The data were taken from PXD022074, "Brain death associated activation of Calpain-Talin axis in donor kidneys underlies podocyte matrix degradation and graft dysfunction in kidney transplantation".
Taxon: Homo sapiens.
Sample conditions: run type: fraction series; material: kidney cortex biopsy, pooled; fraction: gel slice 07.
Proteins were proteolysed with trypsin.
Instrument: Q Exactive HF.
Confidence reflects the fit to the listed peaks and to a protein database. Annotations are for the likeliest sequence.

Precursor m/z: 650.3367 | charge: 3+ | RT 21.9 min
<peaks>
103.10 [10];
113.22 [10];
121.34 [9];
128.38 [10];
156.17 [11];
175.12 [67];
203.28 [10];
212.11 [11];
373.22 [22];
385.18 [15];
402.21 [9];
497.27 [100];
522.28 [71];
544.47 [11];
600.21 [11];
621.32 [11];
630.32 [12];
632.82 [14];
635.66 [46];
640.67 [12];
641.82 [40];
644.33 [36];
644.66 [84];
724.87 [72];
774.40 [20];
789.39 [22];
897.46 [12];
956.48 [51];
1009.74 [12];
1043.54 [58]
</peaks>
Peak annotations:
y1+ +R	175.12
y3+ +PT	373.22
y8++	497.27
y12++	724.87
y13++ +V	774.40
b4+	402.21
b9+	956.48
b4-NH3+	385.18
p-H2O+++	644.33
p-NH3+++	644.66
Call: STGRVPTQEPTHREPTR, 0.90
Modified residues: none
Elemental formula: C80H133N29O28
Theoretical neutral mass: 1947.9875 Da
Mass error: +0.4 ppm
Backbone bonds with an ion: 5 of 16
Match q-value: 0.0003
From protein: KN motif and ankyrin repeat domain-containing protein 2 (KANK2, Q63ZY3)
Stretches of unproven order: S1-R4, P6-E9, P10-E14, P15-T16